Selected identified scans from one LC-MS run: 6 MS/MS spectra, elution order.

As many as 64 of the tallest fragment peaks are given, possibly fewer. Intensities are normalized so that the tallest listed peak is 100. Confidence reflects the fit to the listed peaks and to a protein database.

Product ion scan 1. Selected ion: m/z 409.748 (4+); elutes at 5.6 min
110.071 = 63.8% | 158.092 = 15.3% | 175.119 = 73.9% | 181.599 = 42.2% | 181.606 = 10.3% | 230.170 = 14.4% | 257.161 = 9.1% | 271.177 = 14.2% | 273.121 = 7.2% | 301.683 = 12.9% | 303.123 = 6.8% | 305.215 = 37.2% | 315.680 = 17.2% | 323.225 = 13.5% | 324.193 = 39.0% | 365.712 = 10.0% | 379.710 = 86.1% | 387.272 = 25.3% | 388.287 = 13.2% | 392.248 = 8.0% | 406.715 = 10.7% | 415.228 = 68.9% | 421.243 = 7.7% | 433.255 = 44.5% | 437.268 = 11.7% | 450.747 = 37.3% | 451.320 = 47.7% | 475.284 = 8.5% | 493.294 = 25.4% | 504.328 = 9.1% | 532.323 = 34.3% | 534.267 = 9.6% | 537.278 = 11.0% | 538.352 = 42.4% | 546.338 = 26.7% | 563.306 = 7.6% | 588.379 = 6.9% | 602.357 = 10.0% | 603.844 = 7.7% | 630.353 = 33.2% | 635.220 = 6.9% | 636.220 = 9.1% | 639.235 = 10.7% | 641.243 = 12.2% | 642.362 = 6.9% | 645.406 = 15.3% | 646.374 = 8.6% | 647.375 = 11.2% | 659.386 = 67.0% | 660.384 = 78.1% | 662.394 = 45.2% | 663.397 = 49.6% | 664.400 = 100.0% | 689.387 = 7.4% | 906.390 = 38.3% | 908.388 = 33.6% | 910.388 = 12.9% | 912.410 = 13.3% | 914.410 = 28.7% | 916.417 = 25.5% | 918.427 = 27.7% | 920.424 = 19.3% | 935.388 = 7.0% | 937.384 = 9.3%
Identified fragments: 451.320 (y1 +K[TMTpro]) | 538.352 (y2 +S) | 392.248 (b1 +[TMTpro]-S) | 493.294 (b2 +T) | 630.353 (b3 +H) | 315.680 (b3(2+)) | 379.710 (b4(2+) +Q) | 415.228 (b5(2+) +A) | 450.747 (b6(2+) +A) | 475.284 (b2-18) | 406.715 (b5-17(2+)) | 602.357 (a3) | 110.071 (imm H) | 305.215 (tag ion)
Top candidate: [TMTpro]-STHQAAVVSK[TMTpro]
Conf.: high, 99%
Runners-up: none

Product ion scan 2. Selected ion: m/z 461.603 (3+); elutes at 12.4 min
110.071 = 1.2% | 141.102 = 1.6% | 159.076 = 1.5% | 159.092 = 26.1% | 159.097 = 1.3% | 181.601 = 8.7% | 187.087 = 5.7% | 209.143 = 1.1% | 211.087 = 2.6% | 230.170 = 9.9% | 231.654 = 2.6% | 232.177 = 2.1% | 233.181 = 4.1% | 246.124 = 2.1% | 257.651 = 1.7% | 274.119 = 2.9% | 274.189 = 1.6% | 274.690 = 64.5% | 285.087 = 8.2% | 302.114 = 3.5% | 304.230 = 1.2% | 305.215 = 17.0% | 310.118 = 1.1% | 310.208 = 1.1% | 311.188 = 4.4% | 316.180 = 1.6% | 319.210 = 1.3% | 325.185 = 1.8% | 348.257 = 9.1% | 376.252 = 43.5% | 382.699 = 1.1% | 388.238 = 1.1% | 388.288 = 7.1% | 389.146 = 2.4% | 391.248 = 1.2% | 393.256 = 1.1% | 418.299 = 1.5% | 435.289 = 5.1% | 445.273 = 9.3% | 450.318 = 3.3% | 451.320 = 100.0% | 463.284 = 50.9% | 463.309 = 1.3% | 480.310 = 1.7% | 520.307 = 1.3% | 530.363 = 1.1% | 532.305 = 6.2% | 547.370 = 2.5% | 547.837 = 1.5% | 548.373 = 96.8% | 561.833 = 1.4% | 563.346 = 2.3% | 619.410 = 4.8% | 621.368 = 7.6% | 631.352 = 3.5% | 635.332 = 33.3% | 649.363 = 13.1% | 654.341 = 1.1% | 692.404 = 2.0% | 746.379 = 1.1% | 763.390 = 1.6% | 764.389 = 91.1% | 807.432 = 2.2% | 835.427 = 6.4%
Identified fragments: 451.320 (y1 +K[TMTpro]) | 548.373 (y2 +P) | 274.690 (y2(2+)) | 619.410 (y3 +A) | 310.208 (y3(2+)) | 376.252 (b1 +[TMTpro]-A) | 463.284 (b2 +S) | 649.363 (b3 +W) | 764.389 (b4 +D) | 835.427 (b5 +A) | 530.363 (y2-18) | 445.273 (b2-18) | 631.352 (b3-18) | 746.379 (b4-18) | 348.257 (a1) | 435.289 (a2) | 621.368 (a3) | 807.432 (a5) | 246.124 (internal SW-28) | 274.119 (internal SW) | 302.114 (internal WD) | 389.146 (internal SWD) | 159.092 (imm W) | 305.215 (tag ion)
Top candidate: [TMTpro]-ASWDAPK[TMTpro]
Conf.: high, 99%
Runners-up: none

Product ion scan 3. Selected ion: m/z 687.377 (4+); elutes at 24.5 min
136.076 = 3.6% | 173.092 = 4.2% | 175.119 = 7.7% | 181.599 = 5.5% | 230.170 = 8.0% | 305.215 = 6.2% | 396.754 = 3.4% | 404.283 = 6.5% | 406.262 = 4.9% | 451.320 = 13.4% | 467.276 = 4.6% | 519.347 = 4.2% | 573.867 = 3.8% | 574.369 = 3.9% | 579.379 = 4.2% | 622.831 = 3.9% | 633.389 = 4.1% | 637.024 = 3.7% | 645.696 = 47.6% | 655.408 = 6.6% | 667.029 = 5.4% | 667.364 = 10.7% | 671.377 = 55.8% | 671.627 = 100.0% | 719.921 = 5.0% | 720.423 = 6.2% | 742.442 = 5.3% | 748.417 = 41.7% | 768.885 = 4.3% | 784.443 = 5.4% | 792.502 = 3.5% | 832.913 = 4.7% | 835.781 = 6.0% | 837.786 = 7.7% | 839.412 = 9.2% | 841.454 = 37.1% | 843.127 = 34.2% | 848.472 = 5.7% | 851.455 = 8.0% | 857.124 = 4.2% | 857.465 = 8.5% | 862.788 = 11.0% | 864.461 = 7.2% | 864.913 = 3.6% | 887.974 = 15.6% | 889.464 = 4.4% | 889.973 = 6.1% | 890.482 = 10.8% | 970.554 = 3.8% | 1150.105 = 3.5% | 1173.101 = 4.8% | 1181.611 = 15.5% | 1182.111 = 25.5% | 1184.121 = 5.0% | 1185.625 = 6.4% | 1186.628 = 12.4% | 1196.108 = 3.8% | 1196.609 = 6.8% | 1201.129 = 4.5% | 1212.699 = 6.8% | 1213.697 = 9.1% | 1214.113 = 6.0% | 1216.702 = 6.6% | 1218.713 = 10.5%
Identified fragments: 175.119 (y1 +R) | 792.502 (y4 +AK[TMTpro]N) | 396.754 (y4(2+)) | 573.867 (y7(2+) +QLI) | 719.921 (y9(2+) +YE) | 784.443 (y10(2+) +E) | 848.472 (y11(2+) +Q) | 667.029 (y13(3+) +M[Oxidation]R) | 406.262 (b1 +[TMTpro]-T) | 519.347 (b2 +L) | 633.389 (b3 +N) | 748.417 (b4 +D) | 864.913 (b11(2+)) | 720.423 (a4) | 671.377 (precursor-64(4+)) | 136.076 (imm Y) | 305.215 (tag ion) | 574.369 (y7(2+) M+1) | 667.364 (y13(3+) M+1) | 671.627 (precursor-64(4+) M+1)
Top candidate: [TMTpro]-TLNDM[Oxidation]RQEYEQLIAK[TMTpro]NR
Conf.: fairly high, 90%
Runners-up: none

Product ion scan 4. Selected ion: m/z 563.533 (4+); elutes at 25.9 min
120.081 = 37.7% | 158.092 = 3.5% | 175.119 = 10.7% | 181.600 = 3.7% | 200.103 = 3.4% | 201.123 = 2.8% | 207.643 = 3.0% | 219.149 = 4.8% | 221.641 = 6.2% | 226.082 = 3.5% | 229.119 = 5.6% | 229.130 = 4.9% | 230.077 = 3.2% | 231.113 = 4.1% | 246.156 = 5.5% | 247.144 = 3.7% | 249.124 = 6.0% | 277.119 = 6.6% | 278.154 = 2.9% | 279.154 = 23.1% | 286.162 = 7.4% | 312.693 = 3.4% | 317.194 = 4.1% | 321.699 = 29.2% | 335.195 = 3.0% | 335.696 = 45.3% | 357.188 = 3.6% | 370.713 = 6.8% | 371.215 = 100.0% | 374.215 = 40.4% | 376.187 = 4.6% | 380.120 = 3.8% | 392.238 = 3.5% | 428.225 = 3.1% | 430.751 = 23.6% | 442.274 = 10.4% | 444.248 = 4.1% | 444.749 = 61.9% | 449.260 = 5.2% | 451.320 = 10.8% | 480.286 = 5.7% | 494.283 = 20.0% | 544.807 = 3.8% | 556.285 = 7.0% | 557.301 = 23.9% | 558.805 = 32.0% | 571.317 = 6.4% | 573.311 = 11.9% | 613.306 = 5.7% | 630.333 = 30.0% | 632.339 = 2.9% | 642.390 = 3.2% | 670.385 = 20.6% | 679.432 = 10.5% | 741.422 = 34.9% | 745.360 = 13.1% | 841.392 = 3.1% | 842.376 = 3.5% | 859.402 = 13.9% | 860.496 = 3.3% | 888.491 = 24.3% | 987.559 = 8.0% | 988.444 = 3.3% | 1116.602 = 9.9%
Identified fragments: 175.119 (y1 +R) | 246.156 (y2 +A) | 317.194 (y3 +A) | 374.215 (y4 +G) | 573.311 (y6 +QA) | 630.333 (y7 +G) | 745.360 (y8 +D) | 859.402 (y9 +N) | 988.444 (y10 +E) | 442.274 (b1 +[TMTpro]-H) | 221.641 (b1(2+)) | 557.301 (b2 +D) | 279.154 (b2(2+)) | 670.385 (b3 +I) | 335.696 (b3(2+)) | 741.422 (b4 +A) | 371.215 (b4(2+)) | 888.491 (b5 +F) | 444.749 (b5(2+)) | 987.559 (b6 +V) | 494.283 (b6(2+)) | 1116.602 (b7 +E) | 558.805 (b7(2+)) | 632.339 (b8(2+) +F) | 158.092 (y1-17) | 229.130 (y2-17) | 357.188 (y4-17) | 428.225 (y5-17) | 556.285 (y6-17) | 613.306 (y7-17) | 841.392 (y9-18) | 842.376 (y9-17) | 642.390 (a3) | 860.496 (a5) | 200.103 (internal QA) | 201.123 (internal DI-28) | 219.149 (internal FV-28) | 229.119 (internal DI) | 230.077 (internal ND) | 247.144 (internal FV) | 249.124 (internal EF-28) | 277.119 (internal EF) | 376.187 (internal FVE) | 120.081 (imm F)
Top candidate: [TMTpro]-HDIAFVEFENDGQAGAAR
Conf.: high, 99%
Runners-up: none

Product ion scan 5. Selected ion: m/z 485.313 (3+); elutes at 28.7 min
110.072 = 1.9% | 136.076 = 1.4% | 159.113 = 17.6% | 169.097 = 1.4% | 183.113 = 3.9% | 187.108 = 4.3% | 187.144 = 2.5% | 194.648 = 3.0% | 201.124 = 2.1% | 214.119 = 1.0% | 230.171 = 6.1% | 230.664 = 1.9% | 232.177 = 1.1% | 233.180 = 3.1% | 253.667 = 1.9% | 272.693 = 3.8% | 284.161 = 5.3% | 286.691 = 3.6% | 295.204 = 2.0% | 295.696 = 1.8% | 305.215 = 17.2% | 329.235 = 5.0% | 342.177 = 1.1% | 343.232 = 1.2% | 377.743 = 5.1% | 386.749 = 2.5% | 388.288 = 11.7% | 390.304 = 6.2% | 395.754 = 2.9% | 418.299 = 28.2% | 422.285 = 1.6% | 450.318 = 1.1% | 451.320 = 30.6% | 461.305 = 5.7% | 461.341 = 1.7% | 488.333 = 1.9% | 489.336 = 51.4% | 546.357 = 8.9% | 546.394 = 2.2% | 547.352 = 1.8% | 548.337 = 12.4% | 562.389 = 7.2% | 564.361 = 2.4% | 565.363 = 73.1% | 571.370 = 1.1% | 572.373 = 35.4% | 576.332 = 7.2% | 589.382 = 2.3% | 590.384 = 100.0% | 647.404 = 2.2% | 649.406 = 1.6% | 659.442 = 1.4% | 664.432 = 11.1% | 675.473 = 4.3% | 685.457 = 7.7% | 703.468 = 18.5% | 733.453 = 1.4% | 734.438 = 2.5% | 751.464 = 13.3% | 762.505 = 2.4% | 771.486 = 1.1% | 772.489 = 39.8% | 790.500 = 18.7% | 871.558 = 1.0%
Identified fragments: 451.320 (y1 +K[TMTpro]) | 565.363 (y2 +N) | 664.432 (y3 +V) | 751.464 (y4 +S) | 418.299 (b1 +[TMTpro]-L) | 489.336 (b2 +A) | 590.384 (b3 +T) | 703.468 (b4 +I) | 790.500 (b5 +S) | 547.352 (y2-18) | 548.337 (y2-17) | 647.404 (y3-17) | 733.453 (y4-18) | 734.438 (y4-17) | 572.373 (b3-18) | 685.457 (b4-18) | 772.489 (b5-18) | 871.558 (b6-18) | 390.304 (a1) | 461.341 (a2) | 562.389 (a3) | 675.473 (a4) | 762.505 (a5) | 159.113 (internal SV-28) | 169.097 (internal SV-18) | 183.113 (internal IS-18) | 187.108 (internal SV) | 201.124 (internal IS) | 214.119 (internal VN) | 305.215 (tag ion)
Top candidate: [TMTpro]-LATISVNK[TMTpro]
Conf.: high, 99%
Runners-up: none

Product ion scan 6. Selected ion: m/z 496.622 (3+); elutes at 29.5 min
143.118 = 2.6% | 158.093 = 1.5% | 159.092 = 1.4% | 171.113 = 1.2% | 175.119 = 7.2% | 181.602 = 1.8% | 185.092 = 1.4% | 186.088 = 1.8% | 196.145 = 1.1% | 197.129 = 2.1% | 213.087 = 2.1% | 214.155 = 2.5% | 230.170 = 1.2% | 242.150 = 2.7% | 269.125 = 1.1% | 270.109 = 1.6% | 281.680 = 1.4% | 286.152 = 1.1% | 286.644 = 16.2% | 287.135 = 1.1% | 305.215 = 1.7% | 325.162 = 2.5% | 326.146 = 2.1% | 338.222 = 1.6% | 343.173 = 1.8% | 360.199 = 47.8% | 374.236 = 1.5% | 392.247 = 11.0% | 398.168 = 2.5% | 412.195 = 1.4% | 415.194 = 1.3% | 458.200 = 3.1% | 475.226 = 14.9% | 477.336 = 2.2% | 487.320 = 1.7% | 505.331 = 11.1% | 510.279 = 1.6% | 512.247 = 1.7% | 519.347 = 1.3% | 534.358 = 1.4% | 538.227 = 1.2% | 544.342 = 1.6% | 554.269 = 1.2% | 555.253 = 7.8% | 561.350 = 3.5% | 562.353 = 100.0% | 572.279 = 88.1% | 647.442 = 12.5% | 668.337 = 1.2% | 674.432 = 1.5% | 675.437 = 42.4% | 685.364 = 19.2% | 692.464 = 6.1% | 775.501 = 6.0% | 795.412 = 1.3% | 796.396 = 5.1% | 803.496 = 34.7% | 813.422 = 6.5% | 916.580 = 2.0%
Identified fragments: 175.119 (y1 +R) | 360.199 (y3 +GQ) | 475.226 (y4 +D) | 572.279 (y5 +P) | 286.644 (y5(2+)) | 685.364 (y6 +L) | 813.422 (y7 +Q) | 392.247 (b1 +[TMTpro]-S) | 505.331 (b2 +L) | 562.353 (b3 +G) | 675.437 (b4 +L) | 803.496 (b5 +Q) | 916.580 (b6 +L) | 158.093 (y1-17) | 286.152 (y2-17) | 343.173 (y3-17) | 458.200 (y4-17) | 554.269 (y5-18) | 555.253 (y5-17) | 668.337 (y6-17) | 795.412 (y7-18) | 796.396 (y7-17) | 487.320 (b2-18) | 544.342 (b3-18) | 477.336 (a2) | 534.358 (a3) | 647.442 (a4) | 775.501 (a5) | 143.118 (internal LG-28) | 171.113 (internal LG) | 185.092 (internal PD-28) | 186.088 (internal GQ) | 213.087 (internal PD) | 214.155 (internal LQ-28) | 242.150 (internal LQ) | 270.109 (internal PDG) | 398.168 (internal PDGQ) | 305.215 (tag ion)
Top candidate: [TMTpro]-SLGLQLPDGQR
Conf.: high, 99%
Runners-up: none

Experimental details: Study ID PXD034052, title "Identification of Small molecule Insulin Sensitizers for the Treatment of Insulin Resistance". Species: Mus musculus. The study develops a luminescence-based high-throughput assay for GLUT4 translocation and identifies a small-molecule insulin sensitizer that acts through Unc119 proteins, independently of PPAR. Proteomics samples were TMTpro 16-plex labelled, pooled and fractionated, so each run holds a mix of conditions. Recorded for this sample: multiplex: pooled TMTpro-16plex channels of mixed experimental conditions. The enzyme used for digestion was trypsin. Recorded with HCD fragmentation (instrument: Orbitrap Eclipse).